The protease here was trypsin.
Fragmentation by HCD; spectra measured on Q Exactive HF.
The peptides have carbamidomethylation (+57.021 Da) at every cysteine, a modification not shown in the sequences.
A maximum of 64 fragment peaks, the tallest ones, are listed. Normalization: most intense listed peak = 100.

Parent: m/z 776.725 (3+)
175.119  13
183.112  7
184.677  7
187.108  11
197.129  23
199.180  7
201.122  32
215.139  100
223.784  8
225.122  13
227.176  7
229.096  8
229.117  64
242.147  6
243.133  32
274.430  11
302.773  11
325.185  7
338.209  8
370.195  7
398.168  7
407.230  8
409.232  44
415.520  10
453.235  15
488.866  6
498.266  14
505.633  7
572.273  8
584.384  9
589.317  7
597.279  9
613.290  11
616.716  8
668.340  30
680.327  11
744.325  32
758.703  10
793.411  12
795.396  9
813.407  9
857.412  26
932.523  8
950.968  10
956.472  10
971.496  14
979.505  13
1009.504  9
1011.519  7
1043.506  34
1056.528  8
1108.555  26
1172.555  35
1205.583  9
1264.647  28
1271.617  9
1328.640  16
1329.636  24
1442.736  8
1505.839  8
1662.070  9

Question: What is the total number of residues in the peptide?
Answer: 21 residues long.

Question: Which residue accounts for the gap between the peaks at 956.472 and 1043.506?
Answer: The match is serine (S): gap 87.034, residue mass 87.032.

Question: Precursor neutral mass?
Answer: Subtract 1.00728 from the m/z and multiply the result by 3: 2327.153 Da.

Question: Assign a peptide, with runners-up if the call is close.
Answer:
1) EIIDVSTELGVESVIMGM(ox)PHR (0.95)
2) EIIDVSTELGVESVIM(ox)GMPHR (0.05)
Localization is not certain.

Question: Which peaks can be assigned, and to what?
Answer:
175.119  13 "y1"
183.112  7 "?"
184.677  7 "?"
187.108  11 "int VS"
197.129  23 "?"
199.180  7 "int II-CO"
201.122  32 "int ID-CO"
215.139  100 "a2"
223.784  8 "?"
225.122  13 "b2-H2O"
227.176  7 "int II"
229.096  8 "?"
229.117  64 "int ID"
242.147  6 "?"
243.133  32 "b2"
274.430  11 "?"
302.773  11 "?"
325.185  7 "?"
338.209  8 "b3-H2O"
370.195  7 "?"
398.168  7 "?"
407.230  8 "?"
409.232  44 "y3"
415.520  10 "?"
453.235  15 "b4-H2O"
488.866  6 "?"
498.266  14 "?"
505.633  7 "?"
572.273  8 "?"
584.384  9 "?"
589.317  7 "?"
597.279  9 "?"
613.290  11 "y5"
616.716  8 "?"
668.340  30 "?"
680.327  11 "y6-CH4SO"
744.325  32 "y6"
758.703  10 "?"
793.411  12 "y7-CH4SO"
795.396  9 "?"
813.407  9 "?"
857.412  26 "y7"
932.523  8 "?"
950.968  10 "?"
956.472  10 "y8"
971.496  14 "?"
979.505  13 "y9-CH4SO"
1009.504  9 "?"
1011.519  7 "?"
1043.506  34 "y9"
1056.528  8 "?"
1108.555  26 "y10-CH4SO"
1172.555  35 "y10"
1205.583  9 "?"
1264.647  28 "y12-CH4SO"
1271.617  9 "y11"
1328.640  16 "y12"
1329.636  24 "y12 isotope"
1442.736  8 "?"
1505.839  8 "?"
1662.070  9 "?"